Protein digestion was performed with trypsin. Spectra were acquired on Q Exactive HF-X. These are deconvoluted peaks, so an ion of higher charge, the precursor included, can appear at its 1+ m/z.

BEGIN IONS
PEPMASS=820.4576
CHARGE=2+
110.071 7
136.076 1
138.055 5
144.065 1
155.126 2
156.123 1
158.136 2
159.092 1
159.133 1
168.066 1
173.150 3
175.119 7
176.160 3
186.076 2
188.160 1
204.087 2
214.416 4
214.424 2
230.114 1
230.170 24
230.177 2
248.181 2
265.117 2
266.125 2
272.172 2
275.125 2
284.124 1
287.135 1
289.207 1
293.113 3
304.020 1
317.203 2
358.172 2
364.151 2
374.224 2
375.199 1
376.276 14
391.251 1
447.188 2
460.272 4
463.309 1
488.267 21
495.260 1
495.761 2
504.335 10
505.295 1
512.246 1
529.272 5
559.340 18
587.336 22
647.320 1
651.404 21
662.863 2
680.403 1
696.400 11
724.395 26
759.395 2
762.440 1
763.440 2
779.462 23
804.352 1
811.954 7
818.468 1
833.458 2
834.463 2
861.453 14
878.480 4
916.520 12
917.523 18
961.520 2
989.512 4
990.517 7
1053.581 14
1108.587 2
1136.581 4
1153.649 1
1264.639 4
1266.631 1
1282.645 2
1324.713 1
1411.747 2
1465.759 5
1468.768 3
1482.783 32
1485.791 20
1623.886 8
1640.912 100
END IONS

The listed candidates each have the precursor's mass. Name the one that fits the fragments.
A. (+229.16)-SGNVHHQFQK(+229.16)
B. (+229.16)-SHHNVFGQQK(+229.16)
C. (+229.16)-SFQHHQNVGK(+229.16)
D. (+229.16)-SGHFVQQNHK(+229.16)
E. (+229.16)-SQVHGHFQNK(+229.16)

A
The counts of b and y ions that match are 16 for A, 5 for B, 3 for C, 4 for D and 3 for E.

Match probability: 0.99
Peak annotations: 376.28 -> y1, 504.34 -> y2, 651.40 -> y3, 779.46 -> y4, 916.52 -> y5, 1053.58 -> y6, 317.20 -> b1, 374.22 -> b2, 488.27 -> b3, 587.34 -> b4, 724.40 -> b5, 861.45 -> b6, 989.51 -> b7, 495.26 -> b7++, 1136.58 -> b8, 1264.64 -> b9, 762.44 -> y4-NH3, 289.21 -> a1, 460.27 -> a3, 559.34 -> a4, 696.40 -> a5, 833.46 -> a6, 961.52 -> a7, 1108.59 -> a8, 110.07 -> immonium H, 230.17 -> cleaved tag, 834.46 -> a6 M+1